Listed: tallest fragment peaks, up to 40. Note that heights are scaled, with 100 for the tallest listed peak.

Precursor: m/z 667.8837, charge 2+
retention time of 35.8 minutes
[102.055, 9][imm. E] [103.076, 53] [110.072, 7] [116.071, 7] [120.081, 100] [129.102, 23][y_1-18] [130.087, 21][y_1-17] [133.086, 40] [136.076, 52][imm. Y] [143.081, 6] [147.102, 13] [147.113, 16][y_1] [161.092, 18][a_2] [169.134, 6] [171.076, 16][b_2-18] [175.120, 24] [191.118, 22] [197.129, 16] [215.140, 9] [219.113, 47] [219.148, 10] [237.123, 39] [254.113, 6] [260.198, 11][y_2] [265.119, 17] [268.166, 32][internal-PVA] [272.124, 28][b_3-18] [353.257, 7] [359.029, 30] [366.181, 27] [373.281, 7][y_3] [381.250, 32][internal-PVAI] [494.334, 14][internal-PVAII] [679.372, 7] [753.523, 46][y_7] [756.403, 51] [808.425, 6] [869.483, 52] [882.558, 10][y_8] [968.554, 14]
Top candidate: TSTYEPVAIILK
ID confidence: highly likely
Mods: none
Error: +2.6 ppm
Intensity explained: 35%
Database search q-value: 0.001
Source protein: Phosphatase 2A Regulatory Subunit A helical domain-containing protein (LMXM_18_0700, E9ARK4)
Organism: Leishmania mexicana
Precursor neutral mass: 1333.753 Da
Order not fixed by the main ion series: T1-Y4, P6-I9

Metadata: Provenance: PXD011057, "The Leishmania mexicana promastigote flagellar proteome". Source species: Leishmania mexicana MHOM/GT/2001/U1103. Conditions of this sample: run type: fraction series; time: promastigote stage; material: deflagellated cell bodies; extract: detergent-soluble (1% octylglucoside supernatant); fraction: gel slice 3. Proteins were digested with trypsin. The instrument was Q Exactive.